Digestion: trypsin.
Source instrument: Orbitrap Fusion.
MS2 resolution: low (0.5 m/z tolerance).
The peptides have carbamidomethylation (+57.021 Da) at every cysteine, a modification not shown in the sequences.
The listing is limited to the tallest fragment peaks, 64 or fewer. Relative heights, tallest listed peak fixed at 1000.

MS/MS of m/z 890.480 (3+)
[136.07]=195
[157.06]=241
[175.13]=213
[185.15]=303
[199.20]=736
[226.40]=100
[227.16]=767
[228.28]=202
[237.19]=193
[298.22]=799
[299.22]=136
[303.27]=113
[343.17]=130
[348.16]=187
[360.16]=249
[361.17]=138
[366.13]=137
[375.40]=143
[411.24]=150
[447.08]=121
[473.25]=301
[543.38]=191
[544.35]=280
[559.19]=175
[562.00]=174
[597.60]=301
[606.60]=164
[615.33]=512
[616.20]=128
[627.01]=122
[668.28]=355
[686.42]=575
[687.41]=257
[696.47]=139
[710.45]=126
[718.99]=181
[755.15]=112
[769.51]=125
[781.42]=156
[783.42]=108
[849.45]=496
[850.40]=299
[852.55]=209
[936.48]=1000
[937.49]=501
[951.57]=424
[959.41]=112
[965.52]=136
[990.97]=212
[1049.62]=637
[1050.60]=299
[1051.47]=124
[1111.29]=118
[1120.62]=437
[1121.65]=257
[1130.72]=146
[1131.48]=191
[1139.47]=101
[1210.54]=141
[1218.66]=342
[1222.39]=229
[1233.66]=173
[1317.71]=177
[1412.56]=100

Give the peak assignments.
y1+ +R 175.13
y3+ +GA 303.27
y4+ +G 360.16
y5+ +I 473.25
y5++ 237.19
y6+ +A 544.35
y7+ +A 615.33
y8+ +A 686.42
y9+ +Y 849.45
y10+ +S 936.48
y11+ +L 1049.62
y12+ +A 1120.62
y13+ +L 1233.66
y25++ 1222.39
b2+ +LI 227.16
b3+ +A 298.22
b4+ +I 411.24
b7+ +DQD 769.51
b14++ 718.99
y1-H2O+ 157.06
y4-NH3+ 343.17
a2+ 199.20
imm. Y 136.07
y7+ isotope 616.20
y8+ isotope 687.41
y9+ isotope 850.40
y10+ isotope 937.49
y11+ isotope 1050.60
y12+ isotope 1121.65

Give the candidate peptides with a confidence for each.
1. LIAIDQDPKGEGQALALSYAAAIGGAR, 99%

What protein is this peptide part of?
Ketol-acid reductoisomerase (NADP(+)) (ilvC, A0QUX8), residues 151 to 177.

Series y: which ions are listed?
y1, y3, y4, y5, y6, y7, y8, y9, y10, y11, y12, y13 and y25.

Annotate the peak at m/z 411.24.
Peak m/z 411.24 -> b4+: the first 4 residues (LIAI), charge 1+.